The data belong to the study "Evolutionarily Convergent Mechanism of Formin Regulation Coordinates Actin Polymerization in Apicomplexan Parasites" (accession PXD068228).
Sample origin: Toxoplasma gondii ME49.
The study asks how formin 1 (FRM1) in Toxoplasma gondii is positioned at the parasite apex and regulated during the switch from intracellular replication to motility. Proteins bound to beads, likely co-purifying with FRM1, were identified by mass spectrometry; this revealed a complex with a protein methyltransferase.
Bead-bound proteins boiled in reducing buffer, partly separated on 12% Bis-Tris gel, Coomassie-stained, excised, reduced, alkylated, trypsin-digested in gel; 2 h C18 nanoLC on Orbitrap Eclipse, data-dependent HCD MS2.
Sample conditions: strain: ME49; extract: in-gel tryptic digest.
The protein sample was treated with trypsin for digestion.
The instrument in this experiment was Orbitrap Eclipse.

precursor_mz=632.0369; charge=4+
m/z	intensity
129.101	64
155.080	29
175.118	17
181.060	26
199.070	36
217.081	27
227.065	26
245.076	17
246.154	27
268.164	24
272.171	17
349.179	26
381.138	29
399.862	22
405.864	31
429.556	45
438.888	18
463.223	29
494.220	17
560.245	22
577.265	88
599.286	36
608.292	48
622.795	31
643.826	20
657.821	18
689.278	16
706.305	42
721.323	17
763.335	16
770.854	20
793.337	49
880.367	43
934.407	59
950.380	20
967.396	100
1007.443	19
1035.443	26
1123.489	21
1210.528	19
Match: EDPGLAAAAHASHSSGVSSSENNSSR - probable
Formula: C99H157N35O43 | Monoisotopic mass: 2524.1174 Da | Error: +0.4 ppm | Explained intensity: 55% | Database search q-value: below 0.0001 | Protein: RNA cytidine acetyltransferase (TGME49_218610, S8EUM7) | Residues whose order the peaks leave open: E1-D2, P3-L5, A6-S14, G16-V17
Interpreted peaks:
155.08,internal PG
175.12,y_1
217.08,a_2
227.07,b_2-H2O
245.08,b_2
268.16,internal PGL
349.18,y_3
381.14,b_4-H2O
463.22,y_4
494.22,b_5-H2O
577.27,y_5
689.28,y_6-NH3
706.31,y_6
721.32,b_16-H2O 2+
770.85,b_17-H2O 2+
793.34,y_7
880.37,y_8
950.38,y_9-NH3
967.40,y_9
1007.44,y_21 2+
1123.49,y_11
1210.53,y_12